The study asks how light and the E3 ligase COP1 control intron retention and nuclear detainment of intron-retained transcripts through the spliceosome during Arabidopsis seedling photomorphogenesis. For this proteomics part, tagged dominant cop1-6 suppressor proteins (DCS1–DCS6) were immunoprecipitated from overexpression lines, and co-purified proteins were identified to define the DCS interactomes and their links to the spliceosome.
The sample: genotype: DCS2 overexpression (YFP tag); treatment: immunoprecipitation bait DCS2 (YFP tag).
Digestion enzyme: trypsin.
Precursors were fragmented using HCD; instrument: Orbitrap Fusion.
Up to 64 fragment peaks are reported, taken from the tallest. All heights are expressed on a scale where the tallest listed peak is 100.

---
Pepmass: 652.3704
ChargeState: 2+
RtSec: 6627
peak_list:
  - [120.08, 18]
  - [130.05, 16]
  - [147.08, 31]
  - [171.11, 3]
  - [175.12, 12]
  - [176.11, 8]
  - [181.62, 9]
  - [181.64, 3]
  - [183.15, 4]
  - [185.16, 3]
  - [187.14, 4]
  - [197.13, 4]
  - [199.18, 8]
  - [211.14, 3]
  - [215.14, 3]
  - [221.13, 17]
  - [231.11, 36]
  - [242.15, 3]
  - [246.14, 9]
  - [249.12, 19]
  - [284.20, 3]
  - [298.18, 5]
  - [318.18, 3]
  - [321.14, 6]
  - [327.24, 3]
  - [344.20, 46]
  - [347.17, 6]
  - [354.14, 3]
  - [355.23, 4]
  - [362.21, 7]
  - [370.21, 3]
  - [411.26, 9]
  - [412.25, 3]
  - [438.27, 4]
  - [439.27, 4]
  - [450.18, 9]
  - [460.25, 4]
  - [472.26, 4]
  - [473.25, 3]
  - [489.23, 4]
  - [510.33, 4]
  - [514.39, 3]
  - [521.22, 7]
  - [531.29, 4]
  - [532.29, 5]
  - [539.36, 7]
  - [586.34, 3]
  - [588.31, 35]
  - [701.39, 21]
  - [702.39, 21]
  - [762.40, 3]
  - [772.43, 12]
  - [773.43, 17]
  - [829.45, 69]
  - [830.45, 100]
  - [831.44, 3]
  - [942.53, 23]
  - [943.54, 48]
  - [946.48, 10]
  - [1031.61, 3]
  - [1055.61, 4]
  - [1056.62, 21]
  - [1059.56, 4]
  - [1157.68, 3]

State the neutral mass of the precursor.
The expression (m/z − 1.00728) × 2 evaluates to 1302.726 Da.

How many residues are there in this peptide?
13 residues in total.

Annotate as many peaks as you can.
immonium F = 120.08; internal LG = 171.11; y1 = 175.12; internal TL-28 = 187.14; internal TL-18 = 197.13; internal TL = 215.14; a2 = 221.13; b2-18 = 231.11; internal LGA = 242.15; b2 = 249.12; internal LLG = 284.20; b3-18 = 344.20; y3 = 347.17; internal LLGA = 355.23; b3 = 362.21; y4 = 460.25; y5 = 531.29; y6 = 588.31; y7 = 701.39; y8 = 772.43; y9 = 829.45; y10 = 942.53; y11 = 1055.61

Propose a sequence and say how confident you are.
FTLLGAIGALGDR (99%)

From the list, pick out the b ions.
b2 and b3.